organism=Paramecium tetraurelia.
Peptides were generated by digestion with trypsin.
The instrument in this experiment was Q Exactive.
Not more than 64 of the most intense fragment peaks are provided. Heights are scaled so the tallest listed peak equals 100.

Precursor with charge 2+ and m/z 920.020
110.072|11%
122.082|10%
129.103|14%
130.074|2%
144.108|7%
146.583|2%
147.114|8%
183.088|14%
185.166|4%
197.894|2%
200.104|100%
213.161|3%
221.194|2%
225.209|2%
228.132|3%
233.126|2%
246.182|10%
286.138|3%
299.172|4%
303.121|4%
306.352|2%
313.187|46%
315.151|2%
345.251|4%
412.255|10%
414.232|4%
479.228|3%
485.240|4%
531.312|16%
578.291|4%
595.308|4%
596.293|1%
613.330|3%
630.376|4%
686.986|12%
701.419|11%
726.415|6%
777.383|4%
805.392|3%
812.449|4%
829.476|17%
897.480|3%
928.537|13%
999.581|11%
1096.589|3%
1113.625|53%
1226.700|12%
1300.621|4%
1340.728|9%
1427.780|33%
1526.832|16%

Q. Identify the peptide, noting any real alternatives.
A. AQIVSNINAVQAVADVVK
Est. probability: 99%

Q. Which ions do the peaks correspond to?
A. 129.103 y1-H2O, 147.114 y1, 185.166 int. IV-CO, 200.104 b2, 213.161 int. IV, 228.132 int. NI, 246.182 y2, 286.138 int. VAD, 299.172 int. INA, 313.187 b3, 345.251 y3, 412.255 b4, 414.232 int. IVSN, 531.312 y5, 596.293 b6-NH3, 613.330 b6, 630.376 y6, 701.419 y7, 726.415 b7, 812.449 y8-NH3, 829.476 y8, 928.537 y9, 999.581 y10, 1096.589 y11-NH3, 1113.625 y11, 1226.700 y12, 1427.780 y14, 1526.832 y15

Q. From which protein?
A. T-complex protein 1 subunit eta (GSPATT00003544001, A0E5W4), residues 23 to 40 (other genes whose proteins hold it: 2).

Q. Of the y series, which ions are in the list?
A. y1, y2, y3, y5, y6, y7, y8, y9, y10, y11, y12, y14 and y15.

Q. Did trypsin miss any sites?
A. Zero.

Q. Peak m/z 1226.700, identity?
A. Identity of m/z 1226.700: y12 - the last 12 residues (INAVQAVADVVK), charge 1+.